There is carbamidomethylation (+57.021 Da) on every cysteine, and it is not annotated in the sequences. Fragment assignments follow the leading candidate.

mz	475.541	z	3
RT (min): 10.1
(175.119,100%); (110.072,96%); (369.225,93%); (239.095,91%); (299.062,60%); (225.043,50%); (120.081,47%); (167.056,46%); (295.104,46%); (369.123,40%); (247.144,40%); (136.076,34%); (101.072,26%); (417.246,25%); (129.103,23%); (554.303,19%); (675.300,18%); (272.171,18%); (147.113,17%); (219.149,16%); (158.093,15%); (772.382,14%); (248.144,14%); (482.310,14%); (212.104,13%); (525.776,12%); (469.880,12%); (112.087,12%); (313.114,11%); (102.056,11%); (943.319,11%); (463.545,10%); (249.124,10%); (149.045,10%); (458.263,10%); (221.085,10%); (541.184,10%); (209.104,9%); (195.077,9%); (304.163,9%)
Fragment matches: y1 175.119, y2 272.171, y3 369.225, y4 482.310, b5 541.184, b8 943.319, y1-NH3 158.093, y11-H2O^2 675.300, immonium Q 101.072, immonium H 110.072, immonium R-NH3 112.087
Top hit: GCAHDCQNLPPR (0.90)
Explained intensity: 36% | Bonds covered: 5 of 11 | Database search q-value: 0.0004 | Precursor neutral mass: 1423.601 Da

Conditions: Digestion was done with trypsin. Fragmented by HCD.